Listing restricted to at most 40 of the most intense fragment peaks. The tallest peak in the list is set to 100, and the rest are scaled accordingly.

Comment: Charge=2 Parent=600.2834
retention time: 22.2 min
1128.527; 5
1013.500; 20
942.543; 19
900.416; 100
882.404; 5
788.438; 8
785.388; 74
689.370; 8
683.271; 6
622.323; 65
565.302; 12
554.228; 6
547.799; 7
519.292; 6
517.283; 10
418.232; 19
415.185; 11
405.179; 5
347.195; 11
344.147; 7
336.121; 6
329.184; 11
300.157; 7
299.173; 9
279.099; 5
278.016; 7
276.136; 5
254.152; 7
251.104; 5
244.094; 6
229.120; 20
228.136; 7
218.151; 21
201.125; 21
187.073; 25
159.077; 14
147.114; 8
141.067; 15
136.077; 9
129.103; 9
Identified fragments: 129.103 = y1-H2O; 136.077 = Imm-Y; 147.114 = y1; 159.077 = a2; 187.073 = b2; 201.125 = y2-NH3; 218.151 = y2; 229.120 = internal DI; 251.104 = internal DY-CO; 276.136 = internal GFA; 279.099 = internal DY; 300.157 = b3; 329.184 = y3-H2O; 336.121 = internal DYG; 344.147 = internal DID; 347.195 = y3; 405.179 = internal GFAE; 415.185 = b4; 418.232 = y4; 565.302 = y5; 622.323 = y6; 785.388 = y7; 882.404 = y8-H2O; 900.416 = y8; 1013.500 = y9; 1128.527 = y10
Top hit: ADIDYGFAEAK - 99%
Modified residues: none
Elemental formula: C54H78N12O19
Calculated monoisotopic mass: 1198.5506 Da
Mass error: +1.4 ppm
Explained intensity: 80%
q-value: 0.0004
Protein: Small ribosomal subunit protein uS3 (rpsC, Q1Q151)
Precursor neutral mass: 1198.552 Da
Order not fixed by the main ion series: none

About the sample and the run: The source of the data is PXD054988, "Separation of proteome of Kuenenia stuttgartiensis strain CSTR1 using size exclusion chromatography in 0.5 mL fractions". The sample material stems from Candidatus Kuenenia stuttgartensis. Experimental condition: run type: fraction series; strain: CSTR1; material: cell extract; extract: size exclusion fraction F4 (0.5 mL); fraction: F4. Peptides were generated by digestion with trypsin. Note that the data were acquired on Orbitrap Fusion with HCD fragmentation.